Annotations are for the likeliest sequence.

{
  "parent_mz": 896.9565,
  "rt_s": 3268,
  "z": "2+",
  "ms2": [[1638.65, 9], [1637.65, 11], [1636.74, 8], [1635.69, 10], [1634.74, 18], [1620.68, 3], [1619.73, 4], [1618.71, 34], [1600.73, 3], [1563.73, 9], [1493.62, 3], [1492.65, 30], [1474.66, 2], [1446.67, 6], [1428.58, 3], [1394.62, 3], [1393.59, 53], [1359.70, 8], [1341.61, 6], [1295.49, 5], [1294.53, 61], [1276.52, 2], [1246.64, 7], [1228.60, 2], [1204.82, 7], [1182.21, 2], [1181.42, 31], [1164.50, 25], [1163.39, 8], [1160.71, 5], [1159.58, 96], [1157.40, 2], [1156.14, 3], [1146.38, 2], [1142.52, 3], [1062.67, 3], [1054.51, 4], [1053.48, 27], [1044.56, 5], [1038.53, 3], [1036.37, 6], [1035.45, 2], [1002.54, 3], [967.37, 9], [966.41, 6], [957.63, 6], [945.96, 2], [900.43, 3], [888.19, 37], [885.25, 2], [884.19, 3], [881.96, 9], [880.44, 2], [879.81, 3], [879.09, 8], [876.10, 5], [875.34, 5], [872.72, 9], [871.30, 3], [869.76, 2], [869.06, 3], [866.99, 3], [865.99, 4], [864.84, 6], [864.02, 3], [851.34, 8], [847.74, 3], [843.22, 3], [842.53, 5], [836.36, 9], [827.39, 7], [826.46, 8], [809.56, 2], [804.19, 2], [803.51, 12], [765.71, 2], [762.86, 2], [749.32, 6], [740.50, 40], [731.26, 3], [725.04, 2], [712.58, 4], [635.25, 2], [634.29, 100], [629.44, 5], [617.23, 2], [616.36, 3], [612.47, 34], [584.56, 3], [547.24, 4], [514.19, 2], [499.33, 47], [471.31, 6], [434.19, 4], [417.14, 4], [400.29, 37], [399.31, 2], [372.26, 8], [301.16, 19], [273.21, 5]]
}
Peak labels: y4 434.19 | y5 547.24 | y6 634.29 | y7 749.32 | y8 836.36 | y10 1053.48 | y11 1181.42 | y12 1294.53 | y13 1393.59 | y14 1492.65 | b1 301.16 | b2 400.29 | b3 499.33 | b4 612.47 | b5 740.50 | b6 900.43 | b7 957.63 | b8 1044.56 | b9 1159.58 | b10 1246.64 | b11 1359.70 | b12 1446.67 | b14 1618.71 | y4-NH3 417.14 | y6-H2O 616.36 | y7-H2O 731.26 | y9-H2O 875.34 | y10-H2O 1035.45 | y10-NH3 1036.37 | y11-H2O 1163.39 | y11-NH3 1164.50 | y12-H2O 1276.52 | y14-H2O 1474.66 | b9-NH3 1142.52 | b10-H2O 1228.60 | b11-H2O 1341.61 | b14-H2O 1600.73 | a1 273.21 | a2 372.26 | a3 471.31 | p-H2O++ 888.19 | y6 iso1 635.25 | y10 iso1 1054.51 | b9 iso1 1160.71 | y12 iso1 1295.49 | y13 iso1 1394.62 | y14 iso1 1493.62 | b14 iso1 1619.73
Peptide call: (tmt)-AVVLQC(cam)GSDSLSGDR [near certain, 99%]
Chemical formula: C70[13C]4H126N21[15N]O27S | Share of listed intensity explained: 77% | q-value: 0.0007 | Taxon: Homo sapiens | Measured neutral mass: 1791.898 Da | Specificity: one end was not made by the enzyme | Order taken from the database: G13-D14

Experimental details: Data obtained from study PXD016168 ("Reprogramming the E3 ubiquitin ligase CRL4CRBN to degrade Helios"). The sample was prepared from Homo sapiens. Recorded for this sample: run type: fraction series; strain: Jurkat; material: cells; health: T-cell acute lymphoblastic leukemia cell line; time: 4 hours; tmt channels: vehicle (DMSO) x3, ALV1 1 µM, ALV2 1 µM; fraction: 6. The protease used was trypsin. Data were collected with CID fragmentation on Orbitrap Fusion Lumos. The fragment scans are low resolution (about ±0.5 m/z).